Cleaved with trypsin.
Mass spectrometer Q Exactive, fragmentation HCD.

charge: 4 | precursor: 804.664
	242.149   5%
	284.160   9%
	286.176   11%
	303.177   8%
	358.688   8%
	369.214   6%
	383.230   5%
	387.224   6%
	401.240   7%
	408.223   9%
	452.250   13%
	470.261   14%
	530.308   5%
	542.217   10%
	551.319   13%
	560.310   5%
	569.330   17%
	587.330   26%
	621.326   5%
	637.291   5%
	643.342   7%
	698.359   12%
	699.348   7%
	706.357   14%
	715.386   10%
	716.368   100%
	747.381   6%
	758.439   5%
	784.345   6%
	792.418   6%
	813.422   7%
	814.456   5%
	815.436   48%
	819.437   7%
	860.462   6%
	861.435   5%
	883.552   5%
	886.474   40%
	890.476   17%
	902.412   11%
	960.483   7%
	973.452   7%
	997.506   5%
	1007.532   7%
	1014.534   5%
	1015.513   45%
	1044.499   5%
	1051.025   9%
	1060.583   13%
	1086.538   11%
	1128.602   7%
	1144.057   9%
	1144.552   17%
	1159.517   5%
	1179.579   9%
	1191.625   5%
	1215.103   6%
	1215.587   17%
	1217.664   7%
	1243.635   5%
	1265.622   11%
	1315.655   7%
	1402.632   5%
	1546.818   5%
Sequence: SVVTTVVTAADAAGRFPSQNDLEAVQ[Deamidated]GNIQR
Chance of being right: 0.75
Close rivals: SVVTTVVTAADAAGRFPSQNDLEAVQGN[Deamidated]IQR, 0.20
The site of the modification is ambiguous.
Peak labels, taking the likeliest candidate: 303.18 = y2+, 530.31 = y4+, 716.37 = y6+, 358.69 = y6++, 815.44 = y7+, 408.22 = y7++, 886.47 = y8+, 1015.51 = y9+, 1128.60 = y10+, 1051.03 = y19++, 1086.54 = y20++, 1144.06 = y21++, 1179.58 = y22++, 1215.10 = y23++, 1265.62 = y24++, 286.18 = b3+, 387.22 = b4+, 587.33 = b6+, 1243.64 = b14+, 1546.82 = b16+, 699.35 = y6-NH3+, 997.51 = y9-H2O+, 369.21 = b4-H2O+, 470.26 = b5-H2O+, 569.33 = b6-H2O+, 813.42 = b17-H2O++, 242.15 = internal IQ, 401.24 = internal VVTT, 542.22 = internal PSQND, 1144.55 = y21++ isotope